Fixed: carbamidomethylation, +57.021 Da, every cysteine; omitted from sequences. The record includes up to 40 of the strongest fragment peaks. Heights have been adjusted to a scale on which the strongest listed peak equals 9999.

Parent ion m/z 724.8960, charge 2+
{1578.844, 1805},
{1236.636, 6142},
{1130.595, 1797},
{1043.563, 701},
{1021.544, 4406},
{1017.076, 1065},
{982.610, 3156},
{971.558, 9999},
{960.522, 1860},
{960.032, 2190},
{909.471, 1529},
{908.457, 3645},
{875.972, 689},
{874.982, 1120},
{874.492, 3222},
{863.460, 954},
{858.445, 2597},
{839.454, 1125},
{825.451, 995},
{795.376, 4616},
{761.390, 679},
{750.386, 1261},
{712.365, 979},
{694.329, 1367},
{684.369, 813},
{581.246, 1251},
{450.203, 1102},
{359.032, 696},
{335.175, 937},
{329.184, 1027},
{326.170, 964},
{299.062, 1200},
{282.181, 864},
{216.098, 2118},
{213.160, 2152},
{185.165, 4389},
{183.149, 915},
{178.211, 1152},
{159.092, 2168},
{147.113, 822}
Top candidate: IVSQLLTLMDGMK (confidence 0.99)
PTMs: none | Chemical formula: C63H113N15O19S2 | Precursor mass error: -0.3 ppm | Intensity explained: 41% | Backbone bonds with an ion: 9 of 12 | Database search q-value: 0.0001 | Measured neutral mass: 1447.777 Da
Fragment ions:
ion	m/z
y11	1236.636
y7	795.376
y9	1021.544
a2	185.165
y8	908.457
b2	213.160
y6	694.329
y5	581.246
y4	450.203
internal-SQL	329.184
y3	335.175
b3-H2O	282.181
y1	147.113

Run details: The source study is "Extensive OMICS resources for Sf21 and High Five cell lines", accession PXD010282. Organisms in this study: Spodoptera frugiperda and Trichoplusia ni. Sample conditions: strain: High Five; material: cells; extract: tryptic peptides, high pH reversed-phase prefractionated; method: MaxQuant Andromeda peak list, HCD FTMS. The protein sample was treated with trypsin for digestion. Fragment peaks have been charge-reduced to 1+ wherever their charge could be determined.